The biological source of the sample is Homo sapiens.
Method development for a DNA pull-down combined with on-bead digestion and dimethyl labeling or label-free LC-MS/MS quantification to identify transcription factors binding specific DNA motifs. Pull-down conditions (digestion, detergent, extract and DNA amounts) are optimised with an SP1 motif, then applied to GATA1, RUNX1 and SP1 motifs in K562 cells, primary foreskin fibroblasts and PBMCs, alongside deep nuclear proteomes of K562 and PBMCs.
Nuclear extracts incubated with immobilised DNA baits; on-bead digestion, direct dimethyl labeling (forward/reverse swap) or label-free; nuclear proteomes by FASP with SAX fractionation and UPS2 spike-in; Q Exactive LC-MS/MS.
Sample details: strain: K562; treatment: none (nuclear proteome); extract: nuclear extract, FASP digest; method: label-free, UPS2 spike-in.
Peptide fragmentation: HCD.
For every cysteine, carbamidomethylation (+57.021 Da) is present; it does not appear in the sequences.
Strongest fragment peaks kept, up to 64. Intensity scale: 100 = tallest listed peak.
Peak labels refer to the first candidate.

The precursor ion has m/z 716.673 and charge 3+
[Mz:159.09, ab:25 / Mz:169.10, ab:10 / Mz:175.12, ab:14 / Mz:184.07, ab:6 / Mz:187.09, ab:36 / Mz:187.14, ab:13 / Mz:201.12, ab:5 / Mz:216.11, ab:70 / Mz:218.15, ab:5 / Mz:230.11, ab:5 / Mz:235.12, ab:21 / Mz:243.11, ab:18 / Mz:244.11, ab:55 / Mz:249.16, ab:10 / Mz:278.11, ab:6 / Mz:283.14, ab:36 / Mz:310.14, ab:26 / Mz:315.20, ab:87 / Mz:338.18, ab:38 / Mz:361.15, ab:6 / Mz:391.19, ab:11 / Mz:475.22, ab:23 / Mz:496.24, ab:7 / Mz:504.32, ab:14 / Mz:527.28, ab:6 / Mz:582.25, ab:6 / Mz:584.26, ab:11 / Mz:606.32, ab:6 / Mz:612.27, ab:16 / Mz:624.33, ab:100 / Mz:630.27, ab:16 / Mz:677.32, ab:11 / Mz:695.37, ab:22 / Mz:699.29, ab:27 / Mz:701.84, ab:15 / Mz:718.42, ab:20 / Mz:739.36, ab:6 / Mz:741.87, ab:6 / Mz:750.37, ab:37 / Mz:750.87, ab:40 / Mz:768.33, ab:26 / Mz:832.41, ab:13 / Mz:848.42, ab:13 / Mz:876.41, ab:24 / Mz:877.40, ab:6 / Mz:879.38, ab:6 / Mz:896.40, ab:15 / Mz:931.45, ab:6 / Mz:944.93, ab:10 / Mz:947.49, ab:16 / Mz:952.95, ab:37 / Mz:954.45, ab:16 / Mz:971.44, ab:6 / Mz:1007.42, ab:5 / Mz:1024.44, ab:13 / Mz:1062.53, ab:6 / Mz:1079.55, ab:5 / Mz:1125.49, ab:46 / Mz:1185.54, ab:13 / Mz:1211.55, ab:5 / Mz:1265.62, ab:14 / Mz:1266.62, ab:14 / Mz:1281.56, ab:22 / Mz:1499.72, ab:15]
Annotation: 624.33 = y6+, 315.20 = y3+, 216.11 = a2+, 244.11 = b2+, 750.87 = y13++ M+1, 750.37 = y13++, 952.95 = y17++, 310.14 = int PPD, 159.09 = imm W, 695.37 = y7+, 235.12 = int PH, 243.11 = int GNA, 701.84 = y12++, 1499.72 = y13+, 1266.62 = y11+ M+1, 1265.62 = y11+, 584.26 = int YPHW, 169.10 = int AP, 527.28 = y5+, 606.32 = y6-H2O+, 1062.53 = y10-NH3+, 1079.55 = y10+, 201.12 = y2-NH3+, 218.15 = y2+
Match: GWGNAYPHWQQQAPPDPAK
Confidence in the match: very strong, 99%
Modifications: none | Molecular formula: C99H134N28O27 | Cleavages seen: 10 of 18 | Protein match: Far upstream element-binding protein 1 (FUBP1, Q96AE4) | Residues: 509-527 | Residues the ladder does not order: G1-W2, G3-Y6, P15-D16, A18-K19